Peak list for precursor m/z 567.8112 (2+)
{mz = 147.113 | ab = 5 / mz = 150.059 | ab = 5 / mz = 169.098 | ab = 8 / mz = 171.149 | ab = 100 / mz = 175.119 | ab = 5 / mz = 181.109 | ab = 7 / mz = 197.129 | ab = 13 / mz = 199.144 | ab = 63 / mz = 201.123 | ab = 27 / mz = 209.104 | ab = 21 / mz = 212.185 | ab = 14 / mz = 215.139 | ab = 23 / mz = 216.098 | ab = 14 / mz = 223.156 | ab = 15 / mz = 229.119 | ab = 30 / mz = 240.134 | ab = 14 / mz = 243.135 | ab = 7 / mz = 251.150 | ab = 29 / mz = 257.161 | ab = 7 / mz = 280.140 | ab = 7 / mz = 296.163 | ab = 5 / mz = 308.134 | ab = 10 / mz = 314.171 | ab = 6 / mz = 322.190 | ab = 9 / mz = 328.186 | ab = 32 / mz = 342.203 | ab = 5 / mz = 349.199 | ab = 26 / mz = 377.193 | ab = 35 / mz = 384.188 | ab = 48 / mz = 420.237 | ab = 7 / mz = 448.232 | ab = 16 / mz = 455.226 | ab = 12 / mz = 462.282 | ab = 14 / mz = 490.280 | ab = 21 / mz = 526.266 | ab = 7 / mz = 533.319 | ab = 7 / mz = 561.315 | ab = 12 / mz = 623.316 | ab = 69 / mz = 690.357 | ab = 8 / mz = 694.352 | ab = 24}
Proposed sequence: VVEIAPAAHLD
Confidence in the match: 99%
Modified residues: none | Formula: C51H83N13O16 | Precursor mass error: -0.2 ppm | Share of listed intensity explained: 76% | Bonds covered: 7 of 10 | Observed mass: 1133.608 Da | Specificity: one end was not made by the enzyme | Stretches of unproven order: H9-D11
Annotation: a2 at 171.149, y6 at 623.316, b2 at 199.144, y3 at 384.188, int PAAH at 377.193, b3 at 328.186, y2-H2O at 229.119, int HL at 251.150, y7 at 694.352, int EI-CO at 215.139, int PAAHL at 490.280, int AH at 209.104, int HL-CO at 223.156, int APA at 240.134, y4 at 455.226, int AHL at 322.190, int AP at 169.098, int AH-CO at 181.109, y5 at 526.266, int AAH at 280.140, int EI at 243.135, int EIA at 314.171, int VEI at 342.203, int EIA-H2O at 296.163

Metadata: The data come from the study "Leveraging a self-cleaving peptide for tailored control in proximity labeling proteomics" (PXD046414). Biological source: Homo sapiens. Conditions of this sample: material: cells; extract: streptavidin pull-down of biotinylated proteins. Digestion was done with trypsin. The spectra were recorded on Q Exactive HF. Processing: isotope clusters collapsed and converted to charge 1; other peaks left as measured.